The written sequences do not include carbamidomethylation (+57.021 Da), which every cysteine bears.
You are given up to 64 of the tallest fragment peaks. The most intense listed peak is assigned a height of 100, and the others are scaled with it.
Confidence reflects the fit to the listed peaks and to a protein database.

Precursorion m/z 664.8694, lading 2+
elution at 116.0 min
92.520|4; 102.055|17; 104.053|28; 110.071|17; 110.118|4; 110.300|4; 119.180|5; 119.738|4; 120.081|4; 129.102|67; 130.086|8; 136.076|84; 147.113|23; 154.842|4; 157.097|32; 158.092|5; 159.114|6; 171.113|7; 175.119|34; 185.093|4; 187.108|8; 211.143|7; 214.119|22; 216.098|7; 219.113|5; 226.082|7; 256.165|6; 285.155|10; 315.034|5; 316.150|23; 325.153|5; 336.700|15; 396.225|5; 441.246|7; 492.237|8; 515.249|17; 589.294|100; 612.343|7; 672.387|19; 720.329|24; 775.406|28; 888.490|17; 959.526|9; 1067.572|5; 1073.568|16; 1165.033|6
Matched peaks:
ion	m/z
y1	147.113
y5	612.343
y6	775.406
y7	888.490
y8	959.526
y9	1073.568
b2	157.097
b3	256.165
b5	441.246
y1-NH3	130.086
a2	129.102
int(VN)	214.119
int(NT)	216.098
int(VNA)	285.155
immonium H	110.071
immonium Y	136.076
Sequence: GVVNAIYHNTIK
Probability: 0.99
Other candidates: none found
Modifications: none; Elemental formula: C60H97N17O17; Calculated mass: 1327.7248 Da; Explained intensity: 48%; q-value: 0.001; Measured neutral mass: 1327.724 Da

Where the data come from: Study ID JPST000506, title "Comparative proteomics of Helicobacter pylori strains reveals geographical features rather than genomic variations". Protease for the digest: trypsin.